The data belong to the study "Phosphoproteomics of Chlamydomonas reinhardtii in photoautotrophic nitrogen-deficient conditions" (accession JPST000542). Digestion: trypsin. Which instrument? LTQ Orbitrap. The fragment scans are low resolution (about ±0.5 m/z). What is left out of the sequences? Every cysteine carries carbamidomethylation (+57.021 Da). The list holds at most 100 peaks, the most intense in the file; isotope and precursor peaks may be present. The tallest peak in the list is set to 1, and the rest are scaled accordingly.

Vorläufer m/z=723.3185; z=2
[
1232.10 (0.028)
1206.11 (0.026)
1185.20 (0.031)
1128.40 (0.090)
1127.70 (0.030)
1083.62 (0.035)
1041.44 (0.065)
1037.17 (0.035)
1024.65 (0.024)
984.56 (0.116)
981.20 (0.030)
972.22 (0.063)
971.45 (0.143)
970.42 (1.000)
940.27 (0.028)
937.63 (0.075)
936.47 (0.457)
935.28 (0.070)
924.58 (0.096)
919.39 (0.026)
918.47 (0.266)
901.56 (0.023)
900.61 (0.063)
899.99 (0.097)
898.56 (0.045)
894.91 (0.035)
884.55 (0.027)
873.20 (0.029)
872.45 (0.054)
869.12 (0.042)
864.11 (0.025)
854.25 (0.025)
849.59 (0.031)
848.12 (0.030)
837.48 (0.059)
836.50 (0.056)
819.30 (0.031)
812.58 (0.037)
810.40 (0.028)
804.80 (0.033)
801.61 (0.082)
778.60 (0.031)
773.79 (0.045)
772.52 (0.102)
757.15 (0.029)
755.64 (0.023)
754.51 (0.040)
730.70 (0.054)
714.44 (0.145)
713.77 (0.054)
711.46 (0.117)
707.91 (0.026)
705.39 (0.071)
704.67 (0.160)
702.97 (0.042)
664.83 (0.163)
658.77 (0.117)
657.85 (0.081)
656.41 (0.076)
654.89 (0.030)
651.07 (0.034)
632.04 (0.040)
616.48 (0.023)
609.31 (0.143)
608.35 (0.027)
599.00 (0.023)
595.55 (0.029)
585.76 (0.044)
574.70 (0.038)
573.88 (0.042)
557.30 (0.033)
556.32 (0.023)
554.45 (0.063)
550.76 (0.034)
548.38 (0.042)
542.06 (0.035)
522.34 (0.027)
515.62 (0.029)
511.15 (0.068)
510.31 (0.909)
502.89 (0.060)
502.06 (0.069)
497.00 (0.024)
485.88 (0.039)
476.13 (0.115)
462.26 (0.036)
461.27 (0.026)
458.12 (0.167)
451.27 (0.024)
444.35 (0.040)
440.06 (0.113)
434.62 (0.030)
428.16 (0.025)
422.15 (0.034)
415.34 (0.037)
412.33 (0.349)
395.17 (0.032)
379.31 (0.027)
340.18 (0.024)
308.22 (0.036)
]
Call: STESAPTYVPGT[Phospho]R
Estimated probability: 99%
Next best: none
Mods: phosphorylation on T12
Formula: C58H93N16O25P
Calculated mass: 1444.6235 Da
Matched intensity: 54%
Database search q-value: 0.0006
Neutral mass: 1444.622 Da
Order not fixed by the main ion series: S1-E3, P6-T7, P10-R13
Fragment ions:
* 395.17 = y3-18
* 412.33 = y4-98
* 458.12 = b5-18
* 476.13 = b5
* 510.31 = y4
* 609.31 = y5
* 656.41 = b7-18
* 714.44 = precursor-18^2
* 772.52 = y6
* 819.30 = b8-18
* 837.48 = b8
* 872.45 = y8-98
* 918.47 = b9-18
* 919.39 = b9-18 13C
* 936.47 = b9
* 937.63 = b9 13C
* 970.42 = y8
* 971.45 = y8 13C
* 1041.44 = y9
* 1128.40 = y10